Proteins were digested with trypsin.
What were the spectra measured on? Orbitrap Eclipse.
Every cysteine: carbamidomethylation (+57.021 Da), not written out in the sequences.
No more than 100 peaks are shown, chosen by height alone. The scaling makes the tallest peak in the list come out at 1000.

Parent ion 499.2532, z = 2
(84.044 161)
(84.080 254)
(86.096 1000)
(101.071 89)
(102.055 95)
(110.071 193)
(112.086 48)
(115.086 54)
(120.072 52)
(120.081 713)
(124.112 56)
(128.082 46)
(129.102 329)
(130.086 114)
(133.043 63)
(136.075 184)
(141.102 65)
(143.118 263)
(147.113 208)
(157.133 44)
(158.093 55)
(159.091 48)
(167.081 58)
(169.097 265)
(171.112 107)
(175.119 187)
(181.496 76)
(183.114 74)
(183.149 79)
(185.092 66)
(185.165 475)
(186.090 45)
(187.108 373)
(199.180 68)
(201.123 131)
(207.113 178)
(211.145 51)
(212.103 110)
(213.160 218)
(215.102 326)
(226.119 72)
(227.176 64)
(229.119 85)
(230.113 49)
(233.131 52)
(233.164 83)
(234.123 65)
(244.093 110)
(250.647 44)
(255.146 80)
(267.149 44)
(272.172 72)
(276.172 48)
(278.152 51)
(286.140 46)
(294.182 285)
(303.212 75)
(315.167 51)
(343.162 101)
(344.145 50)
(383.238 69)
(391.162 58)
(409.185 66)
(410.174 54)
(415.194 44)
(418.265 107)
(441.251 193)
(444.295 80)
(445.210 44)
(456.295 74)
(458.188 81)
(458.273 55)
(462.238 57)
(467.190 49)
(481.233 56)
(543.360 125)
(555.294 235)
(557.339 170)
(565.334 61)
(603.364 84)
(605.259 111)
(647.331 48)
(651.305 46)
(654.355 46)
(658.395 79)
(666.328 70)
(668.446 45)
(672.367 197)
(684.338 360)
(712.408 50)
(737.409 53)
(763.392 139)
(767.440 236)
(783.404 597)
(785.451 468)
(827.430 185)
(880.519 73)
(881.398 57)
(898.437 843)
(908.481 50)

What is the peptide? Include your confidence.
{"VDVENFFK": "99%"}

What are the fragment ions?
- y(1), 147.113
- y(2), 294.182
- y(3), 441.251
- y(4), 555.294
- y(4)²⁺, 278.152
- y(5), 684.338
- y(6), 783.404
- y(7), 898.437
- b(2), 215.102
- y(1)-H2O, 129.102
- y(1)-NH3, 130.086
- y(2)-H2O, 276.172
- y(5)-H2O, 666.328
- y(7)-NH3, 881.398
- a(2), 187.108
- int VEN, 343.162
- int DVE, 344.145
- int ENF, 391.162
- int NFF, 409.185
- int DVEN, 458.188
- imm E-H2O, 84.044
- imm K-NH3, 84.080
- imm E, 102.055
- imm F, 120.081
Probably co-isolated: VADFFGLTK [z=2] - b(2) 171.112, b(3) 286.140, y(4) 418.265, y(5) 565.334, y(6) 712.408, y(7) 827.430